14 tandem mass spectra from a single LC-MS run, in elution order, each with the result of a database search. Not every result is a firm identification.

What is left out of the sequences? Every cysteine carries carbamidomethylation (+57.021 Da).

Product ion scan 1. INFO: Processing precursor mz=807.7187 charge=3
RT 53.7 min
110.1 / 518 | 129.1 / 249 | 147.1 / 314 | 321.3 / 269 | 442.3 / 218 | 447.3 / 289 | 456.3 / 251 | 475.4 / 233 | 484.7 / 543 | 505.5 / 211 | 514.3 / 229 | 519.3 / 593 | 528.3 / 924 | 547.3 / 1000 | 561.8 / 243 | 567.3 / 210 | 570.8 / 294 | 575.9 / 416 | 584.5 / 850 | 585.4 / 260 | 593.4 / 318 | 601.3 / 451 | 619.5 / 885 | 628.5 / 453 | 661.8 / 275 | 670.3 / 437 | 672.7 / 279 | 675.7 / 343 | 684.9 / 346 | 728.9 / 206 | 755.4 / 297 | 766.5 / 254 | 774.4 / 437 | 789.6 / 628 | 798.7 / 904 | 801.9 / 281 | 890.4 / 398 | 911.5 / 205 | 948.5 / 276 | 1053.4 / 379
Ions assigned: 110.1 imm H, 129.1 a1 or y1-H2O, 147.1 y1, 321.3 y3, 456.3 b7(2+), 484.7 b8(2+), 528.3 b9(2+), 547.3 y5, 567.3 b5-NH3, 628.5 b11(2+), 684.9 b12(2+), 766.5 b13(2+), 774.4 b6, 789.6 y7, 801.9 prec-H2O(3+), 890.4 y8, 911.5 b7, 1053.4 y9
Call: RPTNDW(kyn)HGSLSLYTNQPESSK (90%)
Share of listed intensity explained: 47%
Precursor neutral mass: 2420.134 Da

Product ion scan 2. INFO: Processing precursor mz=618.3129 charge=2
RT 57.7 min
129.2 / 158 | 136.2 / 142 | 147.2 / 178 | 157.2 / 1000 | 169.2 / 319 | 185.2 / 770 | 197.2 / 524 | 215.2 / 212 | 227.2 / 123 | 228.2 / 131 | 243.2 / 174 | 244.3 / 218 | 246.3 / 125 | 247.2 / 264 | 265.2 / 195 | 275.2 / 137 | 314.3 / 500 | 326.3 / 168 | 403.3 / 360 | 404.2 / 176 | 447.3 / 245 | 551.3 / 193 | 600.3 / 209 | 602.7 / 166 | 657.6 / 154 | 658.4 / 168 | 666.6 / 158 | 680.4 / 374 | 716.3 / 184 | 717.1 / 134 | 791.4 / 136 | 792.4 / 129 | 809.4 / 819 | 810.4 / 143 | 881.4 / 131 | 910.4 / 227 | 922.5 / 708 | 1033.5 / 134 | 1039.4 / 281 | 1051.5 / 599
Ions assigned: 129.2 y1-H2O, 147.2 y1, 157.2 a2, 185.2 b2, 243.2 y2-NH3, 314.3 b3, 551.3 y4, 680.4 y5, 791.4 y6-H2O, 809.4 y6, 810.4 y6 M+1, 922.5 y7, 1033.5 y8-H2O, 1051.5 y8
Call: ALEIEEM(diox)QLK (80%)
Precursor neutral mass: 1234.611 Da

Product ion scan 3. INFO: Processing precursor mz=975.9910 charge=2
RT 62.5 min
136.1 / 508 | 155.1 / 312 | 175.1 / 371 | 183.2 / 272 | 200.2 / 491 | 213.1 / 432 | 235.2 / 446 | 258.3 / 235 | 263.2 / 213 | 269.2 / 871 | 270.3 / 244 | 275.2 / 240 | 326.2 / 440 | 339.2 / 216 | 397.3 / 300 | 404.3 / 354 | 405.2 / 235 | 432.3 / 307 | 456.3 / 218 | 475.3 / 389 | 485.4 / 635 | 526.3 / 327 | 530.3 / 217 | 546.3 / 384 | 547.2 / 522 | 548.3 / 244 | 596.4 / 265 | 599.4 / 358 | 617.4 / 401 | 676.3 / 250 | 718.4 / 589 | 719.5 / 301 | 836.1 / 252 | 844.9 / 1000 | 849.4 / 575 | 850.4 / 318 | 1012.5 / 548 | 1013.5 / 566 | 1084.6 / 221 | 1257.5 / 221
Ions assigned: 183.2 b2-NH3, 200.2 b2, 258.3 y2-NH3, 269.2 a3, 275.2 y2, 485.4 y4, 596.4 b6, 599.4 y5, 849.4 b9-H2O, 850.4 b9-H2O M+1, 1013.5 y9, 1084.6 y10
Call: AQPDLAEAAAT(-h2o)TTENPLQK (10%) / AQPDLAEAAATTT(-h2o)ENPLQK (10%) / AQPDLAEAAATT(-h2o)TENPLQK (10%) / AQPDLAEAAATTTE(-h2o)NPLQK (5%)
Precursor neutral mass: 1949.967 Da

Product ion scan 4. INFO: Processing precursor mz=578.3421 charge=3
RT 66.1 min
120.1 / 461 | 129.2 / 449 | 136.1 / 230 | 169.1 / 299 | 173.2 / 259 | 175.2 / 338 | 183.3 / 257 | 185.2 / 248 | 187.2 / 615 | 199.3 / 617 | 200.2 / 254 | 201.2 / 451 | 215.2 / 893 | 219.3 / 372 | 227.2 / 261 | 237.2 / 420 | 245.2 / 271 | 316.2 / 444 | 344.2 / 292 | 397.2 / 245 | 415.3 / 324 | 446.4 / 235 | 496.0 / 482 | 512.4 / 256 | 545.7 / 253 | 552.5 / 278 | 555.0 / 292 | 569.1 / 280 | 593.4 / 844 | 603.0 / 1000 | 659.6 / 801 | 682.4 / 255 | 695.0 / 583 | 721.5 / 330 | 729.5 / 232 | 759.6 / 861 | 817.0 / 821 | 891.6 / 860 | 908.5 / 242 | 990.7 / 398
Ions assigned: 175.2 y1, 187.2 a2, 215.2 b2, 316.2 a3, 344.2 b3, 397.2 b4-H2O, 415.3 b4, 446.4 y8(2+), 496.0 y9(2+), 552.5 y10(2+), 593.4 y5, 603.0 y11(2+), 659.6 y12(2+), 695.0 y13(2+), 721.5 y6, 759.6 y14(2+), 817.0 y15(2+), 891.6 y8, 990.7 y9
Call: VDEAITLVGLKPLAHR as its M+1 isotope (99%)
Share of listed intensity explained: 62%
Precursor neutral mass: 1732.004 Da (M+1 peak)

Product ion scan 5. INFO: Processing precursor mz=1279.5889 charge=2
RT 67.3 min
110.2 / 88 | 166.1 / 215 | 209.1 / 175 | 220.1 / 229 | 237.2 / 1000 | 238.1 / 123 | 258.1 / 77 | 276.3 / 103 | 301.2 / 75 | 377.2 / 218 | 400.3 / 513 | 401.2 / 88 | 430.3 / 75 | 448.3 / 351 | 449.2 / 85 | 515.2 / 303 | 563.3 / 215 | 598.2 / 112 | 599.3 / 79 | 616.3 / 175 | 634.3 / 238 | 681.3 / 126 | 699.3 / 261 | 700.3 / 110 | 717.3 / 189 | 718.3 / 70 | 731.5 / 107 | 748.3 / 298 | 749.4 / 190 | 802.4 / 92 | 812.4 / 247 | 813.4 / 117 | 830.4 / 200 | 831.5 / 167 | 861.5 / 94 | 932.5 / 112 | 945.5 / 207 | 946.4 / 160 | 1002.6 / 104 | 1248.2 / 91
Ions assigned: 110.2 imm H, 209.1 a2, 220.1 b2-NH3, 237.2 b2, 258.1 y2-H2O, 276.3 y2, 377.2 y3, 400.3 b3, 401.2 b3 M+1, 430.3 y4-H2O, 448.3 y4, 449.2 y4 M+1, 515.2 b4, 563.3 y5, 598.2 b5-H2O, 616.3 b5, 634.3 y6, 699.3 b6-H2O, 700.3 b6-H2O M+1, 717.3 b6, 718.3 b6 M+1, 748.3 y7, 802.4 a7, 812.4 b7-H2O, 813.4 b7-H2O M+1, 830.4 b7, 861.5 y8, 932.5 y9, 945.5 b8, 946.4 b8 M+1, 1002.6 b9
Call: VHYDTTLN(deam)GGFATTM(ox)ALNADATEK (99%)
Share of listed intensity explained: 84%
Precursor neutral mass: 2557.163 Da

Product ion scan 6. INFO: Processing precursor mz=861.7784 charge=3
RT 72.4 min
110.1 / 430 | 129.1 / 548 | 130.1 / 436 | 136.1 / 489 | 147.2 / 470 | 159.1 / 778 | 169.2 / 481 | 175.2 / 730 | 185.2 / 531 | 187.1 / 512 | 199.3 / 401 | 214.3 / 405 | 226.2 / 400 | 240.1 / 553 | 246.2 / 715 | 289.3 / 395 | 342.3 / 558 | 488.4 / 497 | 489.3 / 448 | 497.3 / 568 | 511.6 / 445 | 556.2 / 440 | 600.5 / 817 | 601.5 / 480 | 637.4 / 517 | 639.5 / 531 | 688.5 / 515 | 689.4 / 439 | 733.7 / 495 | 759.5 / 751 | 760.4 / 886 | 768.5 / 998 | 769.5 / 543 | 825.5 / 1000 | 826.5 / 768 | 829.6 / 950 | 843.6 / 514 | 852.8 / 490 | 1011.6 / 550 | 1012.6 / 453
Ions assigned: 175.2 y1, 214.3 b2, 246.2 y2, 342.3 y3-H2O, 488.4 y5, 688.5 y7, 733.7 b15(2+), 759.5 y8, 829.6 y18(2+)
Call: VNTVEERPGGAANVAMNIASLGANAR as its M+1 isotope (40%)
Precursor neutral mass: 2582.313 Da (M+1 peak)

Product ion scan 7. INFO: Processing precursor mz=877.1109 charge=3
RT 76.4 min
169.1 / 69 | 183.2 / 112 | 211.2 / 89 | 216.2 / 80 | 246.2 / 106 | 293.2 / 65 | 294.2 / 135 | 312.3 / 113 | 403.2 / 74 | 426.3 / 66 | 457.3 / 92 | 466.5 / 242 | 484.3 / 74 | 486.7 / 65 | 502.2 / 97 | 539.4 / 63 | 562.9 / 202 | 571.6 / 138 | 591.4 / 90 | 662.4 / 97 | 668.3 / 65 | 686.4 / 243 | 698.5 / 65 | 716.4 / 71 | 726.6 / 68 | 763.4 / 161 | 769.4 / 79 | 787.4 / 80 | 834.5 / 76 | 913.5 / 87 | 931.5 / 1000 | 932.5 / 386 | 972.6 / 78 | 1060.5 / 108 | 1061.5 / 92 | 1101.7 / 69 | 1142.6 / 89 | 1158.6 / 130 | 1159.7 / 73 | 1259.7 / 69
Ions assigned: 246.2 y2, 403.2 b4, 466.5 y9(2+), 484.3 b5-H2O, 502.2 b5, 591.4 y5, 662.4 y6, 698.5 b7-H2O, 716.4 b7, 726.6 y15-H2O(2+), 763.4 y7, 769.4 b8-H2O, 787.4 b8, 834.5 y8, 931.5 y9, 932.5 y9 M+1, 972.6 b11, 1101.7 y11, 1142.6 b13-H2O, 1158.6 y12, 1159.7 y12 M+1, 1259.7 y13
Call: TN(deam)GEVTLAGGATSPLTGGLPATATEDVK (85%)
Share of listed intensity explained: 63%
Precursor neutral mass: 2628.311 Da

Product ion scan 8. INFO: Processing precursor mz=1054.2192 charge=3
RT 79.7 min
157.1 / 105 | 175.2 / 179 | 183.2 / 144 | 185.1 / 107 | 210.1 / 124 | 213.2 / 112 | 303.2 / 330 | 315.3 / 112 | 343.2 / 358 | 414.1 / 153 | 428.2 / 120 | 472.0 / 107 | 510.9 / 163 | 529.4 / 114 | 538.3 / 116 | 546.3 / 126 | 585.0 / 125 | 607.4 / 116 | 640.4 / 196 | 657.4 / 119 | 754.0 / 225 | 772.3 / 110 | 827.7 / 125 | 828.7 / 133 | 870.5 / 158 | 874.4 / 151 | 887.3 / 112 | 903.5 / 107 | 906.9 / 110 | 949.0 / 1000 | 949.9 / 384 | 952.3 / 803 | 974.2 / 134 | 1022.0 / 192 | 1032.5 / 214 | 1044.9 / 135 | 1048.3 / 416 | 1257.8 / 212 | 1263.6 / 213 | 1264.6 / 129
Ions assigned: 157.1 y1-H2O, 175.2 y1, 210.1 b2-H2O, 303.2 y2, 315.3 a3, 343.2 b3, 546.3 y4, 640.4 b6-NH3, 657.4 b6, 754.0 b14(2+), 772.3 y6, 827.7 y15(2+), 949.0 y17(2+), 952.3 b18(2+), 1257.8 y11, 1263.6 b12, 1264.6 b12 M+1
Call: RADEGKPPLALDSRPPSDALAETLLNEQR as its M+1 isotope (90%)
Share of listed intensity explained: 55%
Precursor neutral mass: 3159.636 Da (M+1 peak)

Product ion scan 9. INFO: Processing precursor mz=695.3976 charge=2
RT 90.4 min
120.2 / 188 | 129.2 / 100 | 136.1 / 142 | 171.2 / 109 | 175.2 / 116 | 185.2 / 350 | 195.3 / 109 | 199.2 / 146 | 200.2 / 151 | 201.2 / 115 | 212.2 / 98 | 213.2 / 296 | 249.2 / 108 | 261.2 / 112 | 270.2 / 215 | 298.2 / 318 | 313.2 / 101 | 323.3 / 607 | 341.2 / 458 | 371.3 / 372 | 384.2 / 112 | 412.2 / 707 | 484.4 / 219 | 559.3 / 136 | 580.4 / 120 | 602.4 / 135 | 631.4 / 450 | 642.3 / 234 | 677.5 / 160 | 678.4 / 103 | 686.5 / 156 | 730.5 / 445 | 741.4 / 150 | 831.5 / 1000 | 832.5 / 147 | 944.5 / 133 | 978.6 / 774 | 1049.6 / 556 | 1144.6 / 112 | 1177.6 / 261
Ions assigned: 120.2 imm F, 175.2 y1, 185.2 a2, 195.3 b2-H2O, 213.2 b2, 313.2 a3, 323.3 b3-H2O, 341.2 b3, 371.3 y3, 384.2 a4, 412.2 b4, 484.4 y4, 559.3 b5, 580.4 y10-H2O(2+), 631.4 y5, 642.3 b6-H2O, 686.5 prec-H2O(2+), 730.5 y6, 741.4 b7-H2O, 831.5 y7, 832.5 y7 M+1, 978.6 y8, 1049.6 y9, 1177.6 y10
Call: (+26)-VSQAFTVFLPVR (90%)
Share of listed intensity explained: 78%
Precursor neutral mass: 1388.781 Da

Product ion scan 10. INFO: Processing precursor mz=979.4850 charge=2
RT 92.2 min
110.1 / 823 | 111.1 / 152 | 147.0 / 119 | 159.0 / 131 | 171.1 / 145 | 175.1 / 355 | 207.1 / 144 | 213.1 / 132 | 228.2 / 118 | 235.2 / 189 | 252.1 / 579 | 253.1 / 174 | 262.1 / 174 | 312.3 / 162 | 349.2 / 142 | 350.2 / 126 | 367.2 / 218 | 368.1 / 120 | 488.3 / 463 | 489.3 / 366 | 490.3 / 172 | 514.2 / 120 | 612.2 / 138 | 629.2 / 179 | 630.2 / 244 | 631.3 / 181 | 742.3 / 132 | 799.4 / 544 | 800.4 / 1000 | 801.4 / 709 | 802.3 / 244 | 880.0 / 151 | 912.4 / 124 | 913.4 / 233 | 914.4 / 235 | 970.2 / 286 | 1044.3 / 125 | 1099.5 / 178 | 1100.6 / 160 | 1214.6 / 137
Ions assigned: 159.0 imm W, 175.1 y1, 252.1 b3-H2O, 367.2 b4-NH3, 612.2 b6-H2O, 630.2 b6, 800.4 y7 or b8, 914.4 y8, 970.2 prec-H2O(2+)
Call: DGPNDMGIGWNILASLQR as its M+1 isotope (60%)
Precursor neutral mass: 1956.955 Da (M+1 peak)

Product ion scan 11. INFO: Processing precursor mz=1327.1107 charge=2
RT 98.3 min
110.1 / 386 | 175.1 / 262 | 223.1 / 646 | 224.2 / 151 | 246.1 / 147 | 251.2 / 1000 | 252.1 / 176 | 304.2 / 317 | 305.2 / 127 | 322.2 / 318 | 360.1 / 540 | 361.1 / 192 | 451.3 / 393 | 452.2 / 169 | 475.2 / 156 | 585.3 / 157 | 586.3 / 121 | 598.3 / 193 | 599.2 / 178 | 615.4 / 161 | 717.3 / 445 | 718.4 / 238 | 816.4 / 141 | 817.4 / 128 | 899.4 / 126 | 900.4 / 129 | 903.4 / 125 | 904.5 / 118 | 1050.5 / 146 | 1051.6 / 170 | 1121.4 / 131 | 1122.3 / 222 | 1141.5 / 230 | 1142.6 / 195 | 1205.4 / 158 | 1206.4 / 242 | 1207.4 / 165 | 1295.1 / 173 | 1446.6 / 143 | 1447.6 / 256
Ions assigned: 175.1 y1, 223.1 a2, 246.1 y2, 251.2 b2, 304.2 b3-H2O, 322.2 b3, 360.1 y3, 361.1 y3 M+1, 451.3 b4, 475.2 y4, 598.3 b5, 717.3 y6, 718.4 y6 M+1, 903.4 y8, 1050.5 y9, 1121.4 y10
Call: HLAEFWM(ox)LEPEMAFADLEDNAR as its M+2 isotope (70%) / HLAEFWMLEPEM(ox)AFADLEDNAR as its M+2 isotope (20%)
Precursor neutral mass: 2652.207 Da (M+2 peak)

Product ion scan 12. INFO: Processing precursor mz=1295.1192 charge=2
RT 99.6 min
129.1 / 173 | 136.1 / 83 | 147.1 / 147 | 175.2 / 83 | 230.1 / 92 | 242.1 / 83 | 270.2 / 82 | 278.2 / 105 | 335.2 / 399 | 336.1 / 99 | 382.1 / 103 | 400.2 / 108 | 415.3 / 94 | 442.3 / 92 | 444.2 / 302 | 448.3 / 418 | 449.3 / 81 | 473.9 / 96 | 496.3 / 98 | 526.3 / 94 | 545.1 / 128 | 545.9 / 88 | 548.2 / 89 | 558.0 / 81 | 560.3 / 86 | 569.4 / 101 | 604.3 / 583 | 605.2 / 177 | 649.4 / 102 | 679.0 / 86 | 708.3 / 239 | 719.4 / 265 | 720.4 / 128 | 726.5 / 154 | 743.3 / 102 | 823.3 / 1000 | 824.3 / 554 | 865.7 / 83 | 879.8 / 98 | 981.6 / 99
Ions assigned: 129.1 y1-H2O, 136.1 imm Y, 147.1 y1, 278.2 y2, 335.2 y3, 444.2 b4, 448.3 y4, 449.3 y4 M+1, 545.1 b5, 604.3 y6, 605.2 y6 M+1, 708.3 b6, 719.4 y7, 720.4 y7 M+1, 823.3 b7, 824.3 b7 M+1
Call: DRGDTYN(deam)GQFFTSGPLIDGVLGMK (85%)
Share of listed intensity explained: 68%
Precursor neutral mass: 2588.224 Da

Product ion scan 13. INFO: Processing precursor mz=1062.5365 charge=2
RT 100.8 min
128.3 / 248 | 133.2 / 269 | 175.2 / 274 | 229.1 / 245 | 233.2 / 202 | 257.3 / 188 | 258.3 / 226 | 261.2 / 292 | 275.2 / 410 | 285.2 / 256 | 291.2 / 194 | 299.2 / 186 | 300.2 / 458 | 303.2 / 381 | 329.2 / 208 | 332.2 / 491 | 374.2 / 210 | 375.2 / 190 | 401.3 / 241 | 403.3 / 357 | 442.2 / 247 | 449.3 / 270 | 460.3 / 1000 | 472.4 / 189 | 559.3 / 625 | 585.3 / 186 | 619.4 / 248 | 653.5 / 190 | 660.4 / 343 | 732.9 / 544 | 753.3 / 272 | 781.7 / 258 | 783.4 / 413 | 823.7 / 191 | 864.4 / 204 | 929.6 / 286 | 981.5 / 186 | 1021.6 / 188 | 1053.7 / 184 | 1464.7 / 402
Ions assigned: 175.2 y1, 233.2 a2, 261.2 b2, 332.2 b3, 401.3 y3, 403.3 b4, 442.2 b5-H2O, 460.3 b5, 472.4 y4, 559.3 b6, 585.3 y5 or y9(2+), 660.4 b7, 732.9 y12(2+), 783.4 y13(2+), 1053.7 prec-H2O(2+), 1464.7 y12
Call: (ac)-AFAAGVTPAQCFEM(ox)LALIR (90%)
Share of listed intensity explained: 50%
Precursor neutral mass: 2123.058 Da

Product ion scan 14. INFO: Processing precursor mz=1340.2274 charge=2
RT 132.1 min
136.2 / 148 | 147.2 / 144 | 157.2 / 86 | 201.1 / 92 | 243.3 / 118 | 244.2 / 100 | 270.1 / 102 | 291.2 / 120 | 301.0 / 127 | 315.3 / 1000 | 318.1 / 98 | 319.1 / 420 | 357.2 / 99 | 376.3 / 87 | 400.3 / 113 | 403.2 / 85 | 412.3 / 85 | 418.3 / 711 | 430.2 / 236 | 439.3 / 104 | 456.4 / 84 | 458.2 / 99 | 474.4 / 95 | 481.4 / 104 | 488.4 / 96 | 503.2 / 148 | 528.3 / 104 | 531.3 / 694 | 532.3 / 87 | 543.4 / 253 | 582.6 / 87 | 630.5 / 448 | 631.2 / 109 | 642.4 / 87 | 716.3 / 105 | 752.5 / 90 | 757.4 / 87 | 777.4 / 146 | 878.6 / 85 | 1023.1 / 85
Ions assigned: 136.2 imm Y, 147.2 y1, 201.1 y2-NH3, 291.2 a2, 315.3 y3, 319.1 b2, 400.3 b3-H2O, 412.3 y4-H2O, 418.3 b3, 430.2 y4, 531.3 b4, 532.3 b4 M+1, 543.4 y5, 630.5 b5, 757.4 y7, 777.4 b6, 878.6 b7
Call: (ac)-LYVLVFTTEKDLQQTTTLLDPAK (90%)
Share of listed intensity explained: 68%
Precursor neutral mass: 2678.440 Da

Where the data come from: Sample conditions: organism: Salmonella enterica serovar Typhimurium; material: cells; medium: M9CA medium with glucose. Digestion of the proteins employed trypsin. Instrument used: Orbitrap Fusion Lumos. Fragments were measured at unit resolution, so match them within 0.5 m/z.